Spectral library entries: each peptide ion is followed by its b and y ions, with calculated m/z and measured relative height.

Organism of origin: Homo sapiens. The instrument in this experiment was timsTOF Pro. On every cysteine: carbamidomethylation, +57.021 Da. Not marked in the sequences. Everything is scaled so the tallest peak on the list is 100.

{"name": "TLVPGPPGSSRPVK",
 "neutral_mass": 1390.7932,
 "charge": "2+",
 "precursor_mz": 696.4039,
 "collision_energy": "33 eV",
 "mz_array": [246.181,343.234,827.473,924.526,1078.600],
 "intensity_array": [100,20,20,20,37],
 "ion": ["y2","y3","y8","y9","y11"]}

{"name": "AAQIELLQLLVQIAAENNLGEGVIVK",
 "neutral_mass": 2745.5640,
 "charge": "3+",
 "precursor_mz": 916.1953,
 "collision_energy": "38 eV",
 "mz_array": [271.140,359.265,384.224,458.334,513.267,515.355,521.798,586.320,621.838,626.351,644.398,657.357,701.419,739.435,777.928,814.503,827.462,867.493,884.004,928.546,980.578,1004.576,1042.589,1093.662,1171.632,1192.730,1242.669,1313.706,1320.789,1426.790,1433.873,1504.910,1554.849,1653.917],
 "intensity_array": [49,48,63,23,64,51,62,83,21,100,11,11,91,52,18,9,10,60,36,48,71,36,67,80,24,24,36,73,39,18,48,57,44,33],
 "ion": ["b3","y3","b4","y4","b5","y5","y10++","y11++","y12++","b6","y6","y13++","y7","b7","y15++","y8","y16++","b8","y17++","y9","b9","y19++","y10","b10","y11","b11","y12","y13","b12","y14","b13","b14","y15","y16"]}

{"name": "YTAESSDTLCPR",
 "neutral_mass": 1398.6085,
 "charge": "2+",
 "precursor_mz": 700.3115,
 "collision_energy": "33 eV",
 "mz_array": [265.118,272.172,336.155,432.202,465.198,545.286,552.230,646.334,761.361,848.393,935.425,968.421,1064.468,1135.505,1236.552],
 "intensity_array": [77,51,46,72,14,75,41,31,93,100,55,63,73,73,39],
 "ion": ["b2","y2","b3","y3","b4","y4","b5","y5","y6","y7","y8","b9","y9","y10","y11"]}